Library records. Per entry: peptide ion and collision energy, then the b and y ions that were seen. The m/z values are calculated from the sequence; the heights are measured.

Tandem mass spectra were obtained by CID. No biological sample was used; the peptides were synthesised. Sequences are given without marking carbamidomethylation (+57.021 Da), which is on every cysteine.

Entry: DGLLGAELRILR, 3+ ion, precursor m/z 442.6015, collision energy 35
173.056 15 b2
175.119 11 y1
201.147 7 y3(2+)
279.198 6 y4(2+)
286.140 144 b3
288.203 9 y2
335.740 59 y5(2+)
399.224 203 b4
400.261 83 y6(2+)
401.287 27 y3
435.780 89 y7(2+)
456.245 11 b5
464.290 999 y8(2+)
519.801 4 b10(2+)
520.832 519 y9(2+)
527.282 7 b6
557.388 11 y4
576.343 2 b11(2+)
577.374 52 y10(2+)
605.885 41 y11(2+)
656.325 11 b7
670.472 3 y5
769.409 2 b8
799.515 1 y6
870.552 1 y7
927.573 1 y8
1040.657 1 y9

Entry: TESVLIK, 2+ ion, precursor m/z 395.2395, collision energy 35
147.113 47 y1
231.098 346 b2
260.197 27 y2
280.194 2 y5(2+)
318.130 20 b3
373.281 36 y3
417.198 4 b4
472.349 35 y4
530.282 13 b5
559.381 999 y5
643.366 17 b6
688.424 49 y6

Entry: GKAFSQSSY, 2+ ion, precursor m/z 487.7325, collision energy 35
182.081 556 y1
186.124 121 b2
202.618 5 b4(2+)
246.134 1 b5(2+)
257.161 34 b3
269.113 215 y2
310.164 53 b6(2+)
356.145 314 y3
397.196 121 b8(2+)
404.229 872 b4
459.222 20 y8(2+)
491.261 25 b5
571.236 657 y5
619.320 405 b6
706.352 262 b7
718.304 82 y6
789.341 231 y7
793.384 999 b8
917.436 1 y8

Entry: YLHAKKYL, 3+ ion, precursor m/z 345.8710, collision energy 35
132.102 22 y1
207.610 4 b3(2+)
212.134 1 y3(2+)
243.129 1 b4(2+)
276.181 9 y4(2+)
277.155 62 b2
295.165 34 y2
307.176 13 b5(2+)
311.700 85 y5(2+)
371.224 107 b6(2+)
380.229 864 y6(2+)
414.214 61 b3
423.260 15 y3
436.771 999 y7(2+)
485.251 6 b4
551.355 13 y4
613.346 5 b5
622.392 47 y5
741.441 6 b6
759.451 4 y6

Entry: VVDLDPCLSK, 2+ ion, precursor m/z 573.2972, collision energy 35
199.144 143 b2
234.145 20 y2
302.660 2 y5(2+)
314.171 126 b3
347.229 13 y3
360.173 1 y6(2+)
427.255 74 b4
474.229 20 y8(2+)
507.260 5 y4
523.763 50 y9(2+)
542.282 216 b5
604.312 297 y5
639.335 2 b6
719.339 254 y6
799.365 14 b7
832.423 119 y7
912.450 44 b8
947.450 999 y8
999.482 16 b9
1046.519 18 y9

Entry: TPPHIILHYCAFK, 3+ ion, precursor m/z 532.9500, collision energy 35
183.113 4 y3(2+)
199.108 90 b2
217.113 3 b4(2+)
263.128 1 y4(2+)
294.181 6 y2
296.160 6 b3
330.197 5 b6(2+)
344.660 9 y5(2+)
365.218 7 y3
386.739 7 b7(2+)
413.189 55 y6(2+)
433.219 21 b4
455.269 36 b8(2+)
469.731 31 y7(2+)
525.249 54 y4
526.273 15 y8(2+)
536.801 1 b9(2+)
546.303 9 b5
582.815 66 y9(2+)
616.816 11 b10(2+)
651.345 209 y10(2+)
652.334 79 b11(2+)
659.388 13 b6
688.312 89 y5
699.871 999 y11(2+)
725.869 25 b12(2+)
748.398 82 y12(2+)
772.472 23 b7
825.371 45 y6
909.531 6 b8
938.455 23 y7
1051.539 24 y8
1072.594 1 b9
1164.623 15 y9
1301.682 1 y10

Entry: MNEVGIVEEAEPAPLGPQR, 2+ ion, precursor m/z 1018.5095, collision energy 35
375.133 20 b3
400.230 16 y3
457.252 87 y4
474.202 19 b4
531.223 6 b5
570.336 7 y5
644.307 37 b6
647.325 8 y12(2+)
667.389 380 y6
738.426 33 y7
743.376 29 b7
753.402 4 y14(2+)
781.912 5 y15(2+)
831.446 26 y16(2+)
835.478 999 y8
872.418 28 b8
895.968 54 y17(2+)
952.989 9 y18(2+)
964.521 349 y9
1001.461 73 b9
1035.558 131 y10
1072.498 155 b10
1164.601 143 y11
1201.541 457 b11
1293.643 227 y12
1298.593 15 b12
1369.630 220 b13
1392.712 280 y13
1466.683 4 b14
1505.796 27 y14
1562.817 135 y15
1579.767 126 b15
1636.789 32 b16
1661.886 21 y16
1733.841 1 b17
1790.928 13 y17
1861.900 20 b18

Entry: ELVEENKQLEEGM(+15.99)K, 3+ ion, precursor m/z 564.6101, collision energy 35
176.088 1 y3(2+)
243.134 60 b2
294.148 10 y2
305.131 46 y5(2+)
342.202 16 b3
351.170 113 y3
361.673 101 y6(2+)
421.716 58 b7(2+)
425.702 60 y7(2+)
471.245 17 b4
480.212 344 y4
485.746 25 b8(2+)
489.750 67 y8(2+)
542.288 63 b9(2+)
546.771 225 y9(2+)
600.288 14 b5
606.809 21 b10(2+)
609.255 798 y5
611.293 501 y10(2+)
671.330 14 b11(2+)
675.814 999 y11(2+)
699.841 5 b12(2+)
714.330 11 b6
722.339 392 y6
725.348 557 y12(2+)
773.359 8 b13(2+)
842.425 25 b7
850.398 36 y7
970.484 11 b8
978.492 1 y8
1083.568 3 b9

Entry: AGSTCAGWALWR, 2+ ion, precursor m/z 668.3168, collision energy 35
216.098 10 b3
317.146 26 b4
361.198 621 y2
430.232 2 y7(2+)
474.282 448 y3
477.176 69 b5
510.248 68 y8(2+)
545.319 837 y4
548.213 157 b6
560.771 170 y9(2+)
604.287 206 y10(2+)
605.235 96 b7
731.399 340 y5
788.420 999 y6
791.314 176 b8
859.457 545 y7
862.351 158 b9
975.435 253 b10
1019.488 470 y8
1120.536 43 y9
1161.515 174 b11
1207.568 45 y10
1264.589 4 y11

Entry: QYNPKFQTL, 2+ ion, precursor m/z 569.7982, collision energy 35
233.150 268 y2
292.129 253 b2
316.164 6 b5(2+)
318.689 2 y5(2+)
361.208 43 y3
367.216 66 y6(2+)
406.172 156 b3
424.237 137 y7(2+)
453.727 52 b7(2+)
504.251 999 b8(2+)
505.769 60 y8(2+)
508.277 117 y4
631.320 10 b5
636.372 60 y5
733.424 664 y6
778.388 23 b6
847.467 370 y7
906.447 210 b7
1007.495 32 b8
1010.531 9 y8